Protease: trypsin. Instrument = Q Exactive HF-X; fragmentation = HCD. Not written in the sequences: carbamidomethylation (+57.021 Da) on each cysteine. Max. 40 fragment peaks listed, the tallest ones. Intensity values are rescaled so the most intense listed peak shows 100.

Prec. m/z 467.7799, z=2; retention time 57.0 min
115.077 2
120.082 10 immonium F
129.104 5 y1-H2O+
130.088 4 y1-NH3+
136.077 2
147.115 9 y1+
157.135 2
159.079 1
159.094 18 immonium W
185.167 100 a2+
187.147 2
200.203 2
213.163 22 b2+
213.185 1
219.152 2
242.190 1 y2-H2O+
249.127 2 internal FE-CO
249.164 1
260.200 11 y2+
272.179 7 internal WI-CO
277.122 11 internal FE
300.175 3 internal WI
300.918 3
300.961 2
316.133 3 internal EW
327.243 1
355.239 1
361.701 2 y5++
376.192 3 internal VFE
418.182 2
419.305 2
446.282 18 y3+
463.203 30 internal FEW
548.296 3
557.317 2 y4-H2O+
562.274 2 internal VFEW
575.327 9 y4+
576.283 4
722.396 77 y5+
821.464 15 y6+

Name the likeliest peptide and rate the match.
LVFEWIK (0.95)

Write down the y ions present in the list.
y1, y2, y3, y4, y5 and y6.

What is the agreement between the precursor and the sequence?
Theory gives m/z 467.7735; the error is then +13.7 ppm.

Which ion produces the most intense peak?
m/z 185.167 is assigned as a2+, that is, the first 2 residues (LV), charge 1+, minus CO.

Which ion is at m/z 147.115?
The signal at m/z 147.115 is annotated y1+: the last residue (K), charge 1+.